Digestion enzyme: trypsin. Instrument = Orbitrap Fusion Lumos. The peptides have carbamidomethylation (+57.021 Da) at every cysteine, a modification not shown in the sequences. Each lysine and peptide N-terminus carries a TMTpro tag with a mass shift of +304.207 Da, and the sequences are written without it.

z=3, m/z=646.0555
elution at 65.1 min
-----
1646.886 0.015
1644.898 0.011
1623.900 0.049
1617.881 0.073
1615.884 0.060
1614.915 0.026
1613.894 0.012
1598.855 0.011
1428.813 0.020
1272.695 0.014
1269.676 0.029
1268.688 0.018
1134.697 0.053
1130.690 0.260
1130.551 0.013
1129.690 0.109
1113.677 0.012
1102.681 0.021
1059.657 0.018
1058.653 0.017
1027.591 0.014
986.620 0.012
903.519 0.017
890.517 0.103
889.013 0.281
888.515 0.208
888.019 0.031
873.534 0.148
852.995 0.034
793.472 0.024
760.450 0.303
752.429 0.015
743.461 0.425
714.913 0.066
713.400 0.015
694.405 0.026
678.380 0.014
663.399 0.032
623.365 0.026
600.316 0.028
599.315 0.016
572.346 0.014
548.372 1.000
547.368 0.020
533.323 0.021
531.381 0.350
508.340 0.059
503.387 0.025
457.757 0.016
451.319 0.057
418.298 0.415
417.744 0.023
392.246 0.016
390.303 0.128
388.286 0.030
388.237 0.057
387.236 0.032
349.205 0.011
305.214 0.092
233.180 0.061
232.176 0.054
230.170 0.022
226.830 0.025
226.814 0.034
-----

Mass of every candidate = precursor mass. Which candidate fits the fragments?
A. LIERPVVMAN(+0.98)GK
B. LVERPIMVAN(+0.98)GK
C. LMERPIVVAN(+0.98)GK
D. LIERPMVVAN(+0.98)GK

Answer: C

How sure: almost certain
What each peak is: intact tag at 305.214 | a1+ at 390.303 | b4++ at 417.744 | b1+ at 418.298 | y1+ at 451.319 | b5-NH3++ at 457.757 | y2+ at 508.340 | b7++ at 572.346 | y3+ at 623.365 | b3+ at 678.380 | y4+ at 694.405 | b10++ at 714.913 | y5+ at 793.472 | b6-NH3+ at 1027.591 | y8+ at 1102.681 | b10+ at 1428.813